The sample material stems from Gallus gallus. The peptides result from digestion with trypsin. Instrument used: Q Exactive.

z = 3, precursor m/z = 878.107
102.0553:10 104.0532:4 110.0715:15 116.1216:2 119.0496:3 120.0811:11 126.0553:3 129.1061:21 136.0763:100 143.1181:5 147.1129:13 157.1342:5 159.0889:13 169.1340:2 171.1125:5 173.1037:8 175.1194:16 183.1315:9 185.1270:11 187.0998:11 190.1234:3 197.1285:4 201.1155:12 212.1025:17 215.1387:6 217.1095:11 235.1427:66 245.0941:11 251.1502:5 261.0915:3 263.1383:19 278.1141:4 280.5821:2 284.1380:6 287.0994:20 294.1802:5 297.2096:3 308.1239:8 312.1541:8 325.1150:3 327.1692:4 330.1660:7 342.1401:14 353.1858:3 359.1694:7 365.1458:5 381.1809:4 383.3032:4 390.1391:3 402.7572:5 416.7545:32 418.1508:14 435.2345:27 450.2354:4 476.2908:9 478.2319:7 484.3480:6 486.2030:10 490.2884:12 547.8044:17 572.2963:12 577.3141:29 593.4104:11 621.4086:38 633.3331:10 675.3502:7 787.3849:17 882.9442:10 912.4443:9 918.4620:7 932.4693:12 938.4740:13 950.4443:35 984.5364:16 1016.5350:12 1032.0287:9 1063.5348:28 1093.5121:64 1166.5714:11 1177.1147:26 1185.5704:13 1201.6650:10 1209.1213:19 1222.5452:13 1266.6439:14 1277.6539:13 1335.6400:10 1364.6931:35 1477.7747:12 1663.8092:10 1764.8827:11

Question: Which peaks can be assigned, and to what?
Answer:
imm(E): 102.0553
imm(H): 110.0715
imm(Y): 136.0763
y1: 175.1194
a2: 235.1427
b2: 263.1383
int GYG: 278.1141
int SGY: 308.1239
int EIS-H2O: 312.1541
int EIS: 330.1660
int SGYG: 365.1458
y3: 435.2345
y4: 572.2963
y6: 787.3849
y15^2: 882.9442
y16-NH3^2: 938.4740
y7: 950.4443
y18^2: 1032.0287
y8: 1063.5348
y21^2: 1185.5704
y10: 1277.6539
y11: 1364.6931
y12: 1477.7747
y15: 1764.8827

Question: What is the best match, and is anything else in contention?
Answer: YVSGYGLQTGEISTLIYNTHPYR, almost certain, 99%